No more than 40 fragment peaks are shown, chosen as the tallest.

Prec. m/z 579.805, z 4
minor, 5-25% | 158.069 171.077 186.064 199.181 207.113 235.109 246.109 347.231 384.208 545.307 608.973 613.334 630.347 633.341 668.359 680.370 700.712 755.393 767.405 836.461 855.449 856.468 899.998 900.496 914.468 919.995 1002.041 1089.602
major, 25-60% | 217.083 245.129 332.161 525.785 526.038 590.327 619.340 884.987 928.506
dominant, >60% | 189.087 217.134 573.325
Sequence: SEPFSPSLRPEPPKH[Carbamidomethyl]PESIK
Confidence: outside chance
Not ruled out: SEPFSPSLRPEPPKHPE[Carbamidomethyl]SIK [outside chance]
Observed mass: 2315.191 Da
Fragment ions (top candidate): 347.231 is y3, 573.325 is y5, 767.405 is y6, 384.208 is y6++, 1089.602 is y9, 545.307 is y9++, 836.461 is y14++, 884.987 is y15++, 590.327 is y15+++, 928.506 is y16++, 619.340 is y16+++, 1002.041 is y17++, 668.359 is y17+++, 700.712 is y18+++, 525.785 is y18++++, 217.083 is b2, 919.995 is y16-NH3++, 189.087 is a2, 207.113 is int FS-CO, 217.134 is int PF-CO, 235.109 is int FS, 245.129 is int PF, 332.161 is int PFS, 680.370 is int PSLRPE, 526.038 is y18++++ isotope

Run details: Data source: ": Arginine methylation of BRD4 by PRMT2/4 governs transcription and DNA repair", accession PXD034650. Sample: Homo sapiens. Protease: trypsin. Instrument: Orbitrap Fusion Lumos (fragmentation by HCD).